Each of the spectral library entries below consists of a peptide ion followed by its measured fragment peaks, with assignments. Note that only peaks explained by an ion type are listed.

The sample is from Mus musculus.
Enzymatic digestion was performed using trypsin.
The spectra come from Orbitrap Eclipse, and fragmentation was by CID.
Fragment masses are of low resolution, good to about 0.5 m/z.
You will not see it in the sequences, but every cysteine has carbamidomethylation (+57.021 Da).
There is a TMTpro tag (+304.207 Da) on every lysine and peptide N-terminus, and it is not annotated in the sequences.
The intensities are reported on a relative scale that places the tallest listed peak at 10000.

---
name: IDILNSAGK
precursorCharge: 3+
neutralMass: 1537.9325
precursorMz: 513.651
mz_values: [333.84, 380.44, 382.14, 390.86, 437.44, 451.40, 471.93, 481.03, 508.47, 533.38, 544.95, 579.31, 646.56, 666.59, 759.51, 760.62, 873.59, 874.64, 942.58]
intensity_values: [387, 2319, 891, 580, 2245, 2164, 10000, 3787, 8071, 221, 1702, 1093, 1577, 361, 2281, 349, 731, 135, 303]
ion: ["y4²⁺", "b4²⁺", "y5-H2O²⁺ or y5-NH3²⁺", "y5²⁺", "b5²⁺", "y1", "b6-H2O²⁺", "b6²⁺", "y2", "b2", "b8²⁺", "y3", "b3", "y4", "b4", "b4 13C", "b5", "b5 13C", "b6-H2O"]
Confidence in the match: secure

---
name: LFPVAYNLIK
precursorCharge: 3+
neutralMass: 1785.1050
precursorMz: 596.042
mz_values: [416.92, 451.32, 452.30, 477.88, 498.47, 513.40, 555.34, 564.48, 611.85, 659.87, 668.42, 761.52, 791.61, 832.48, 833.55, 1109.62]
intensity_values: [1074, 9102, 936, 229, 1621, 421, 1779, 8071, 9912, 1205, 10000, 662, 303, 2230, 261, 223]
ion: ["b5²⁺", "y1", "y1 13C", "y5²⁺", "b6²⁺", "y6²⁺", "b7²⁺", "y2", "b8²⁺ or y8²⁺", "b9-H2O²⁺ or b9-NH3²⁺", "b9²⁺", "b4", "y4", "b5", "b5 13C", "b7"]
Confidence in the match: secure

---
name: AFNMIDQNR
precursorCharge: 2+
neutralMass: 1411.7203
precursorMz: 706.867
mz_values: [348.24, 376.26, 399.33, 417.28, 515.31, 532.19, 637.39, 645.47, 698.22, 768.38, 776.48, 873.45, 881.44, 996.51, 997.32, 1020.46, 1037.49, 1238.56, 1239.46]
intensity_values: [445, 1382, 1064, 5840, 283, 419, 1140, 372, 4490, 1924, 722, 580, 2192, 10000, 742, 391, 3267, 1339, 433]
ion: ["a1", "b1", "y3-H2O", "y3", "y4-NH3", "y4", "b3", "y5", "p-H2O²⁺", "b4", "y6", "y7-NH3", "b5", "b6", "b6 13C", "y8-NH3", "y8", "b8", "b8 13C"]
Confidence in the match: secure

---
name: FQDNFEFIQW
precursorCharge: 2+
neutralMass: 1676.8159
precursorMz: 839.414
mz_values: [315.25, 333.14, 552.20, 809.48, 830.78, 956.41, 983.31, 1085.43, 1232.56, 1345.65, 1346.65]
intensity_values: [2126, 2535, 2945, 994, 4065, 1072, 946, 4403, 5325, 10000, 868]
ion: ["y2-H2O", "y2", "a2", "b4", "p-H2O²⁺", "b5", "y7", "b6", "b7", "b8", "b8 13C"]
Confidence in the match: secure